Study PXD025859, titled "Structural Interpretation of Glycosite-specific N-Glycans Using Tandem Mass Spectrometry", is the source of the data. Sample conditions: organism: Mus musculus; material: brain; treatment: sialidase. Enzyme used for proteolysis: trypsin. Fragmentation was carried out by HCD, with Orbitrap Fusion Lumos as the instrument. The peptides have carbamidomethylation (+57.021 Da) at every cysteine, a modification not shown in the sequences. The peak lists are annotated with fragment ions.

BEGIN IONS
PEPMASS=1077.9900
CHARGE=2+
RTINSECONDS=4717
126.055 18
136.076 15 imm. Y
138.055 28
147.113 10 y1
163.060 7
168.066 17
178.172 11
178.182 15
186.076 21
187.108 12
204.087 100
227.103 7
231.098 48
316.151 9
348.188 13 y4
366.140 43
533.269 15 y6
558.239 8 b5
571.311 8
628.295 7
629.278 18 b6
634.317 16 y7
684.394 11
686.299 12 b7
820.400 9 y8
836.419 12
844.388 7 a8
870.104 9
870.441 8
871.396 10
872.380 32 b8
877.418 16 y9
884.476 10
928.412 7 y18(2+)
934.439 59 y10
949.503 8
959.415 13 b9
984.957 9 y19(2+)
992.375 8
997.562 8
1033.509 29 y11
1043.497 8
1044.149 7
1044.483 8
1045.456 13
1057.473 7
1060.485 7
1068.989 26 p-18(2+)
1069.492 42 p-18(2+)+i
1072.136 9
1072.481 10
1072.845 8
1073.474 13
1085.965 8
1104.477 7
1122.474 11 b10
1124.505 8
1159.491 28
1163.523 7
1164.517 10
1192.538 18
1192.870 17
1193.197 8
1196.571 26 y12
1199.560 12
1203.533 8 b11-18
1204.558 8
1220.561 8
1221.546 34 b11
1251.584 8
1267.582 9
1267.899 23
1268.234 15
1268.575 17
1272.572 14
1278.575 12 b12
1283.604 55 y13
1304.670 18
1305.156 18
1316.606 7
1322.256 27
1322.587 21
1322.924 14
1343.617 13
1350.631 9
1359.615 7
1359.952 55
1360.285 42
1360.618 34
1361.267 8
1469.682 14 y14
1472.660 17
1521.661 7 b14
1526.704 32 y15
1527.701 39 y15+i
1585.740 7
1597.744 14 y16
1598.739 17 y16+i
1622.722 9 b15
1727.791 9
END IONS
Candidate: GQ[+0.9840]IEEAGWSYVGGWTGQGGSK
Match confidence: 0.98
Modifications: deamidation on Q2
Molecular formula: C95H135N25O33
Calculated monoisotopic mass: 2153.9654 Da
Precursor error: +0.0 ppm
Order taken from the database: G1-Q2, G16-Q17, G18-S20